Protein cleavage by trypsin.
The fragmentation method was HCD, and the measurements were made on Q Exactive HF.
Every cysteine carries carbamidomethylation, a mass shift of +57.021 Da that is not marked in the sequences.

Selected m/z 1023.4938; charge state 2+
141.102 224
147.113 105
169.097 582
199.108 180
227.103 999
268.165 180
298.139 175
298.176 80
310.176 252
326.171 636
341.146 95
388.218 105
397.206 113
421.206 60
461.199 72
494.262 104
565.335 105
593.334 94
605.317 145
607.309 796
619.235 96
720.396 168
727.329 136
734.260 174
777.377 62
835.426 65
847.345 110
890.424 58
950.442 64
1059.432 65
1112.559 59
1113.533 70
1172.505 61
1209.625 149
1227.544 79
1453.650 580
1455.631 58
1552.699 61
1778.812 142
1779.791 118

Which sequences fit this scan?
APVPEVPENYDDIPAEYK - firm

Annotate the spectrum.
a2	141.10
y1	147.11
b2	169.10
PE-CO internal	199.11
PE internal	227.10
b3	268.17
PAE internal	298.14
y2	310.18
VPE internal	326.17
PEN internal	341.15
DIPA internal	397.21
y3-H2O	421.21
b5	494.26
a6	565.34
b6	593.33
y5	607.31
PENYD internal	619.24
y6	720.40
y12(2+)	727.33
PENYDD internal	734.26
y7	835.43
y8	950.44
y10	1227.54
y12	1453.65
y15	1778.81

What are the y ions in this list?
y1, y2, y5, y6, y7, y8, y10, y12 and y15.

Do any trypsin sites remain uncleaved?
It has none.

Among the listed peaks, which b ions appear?
b2, b3, b5 and b6.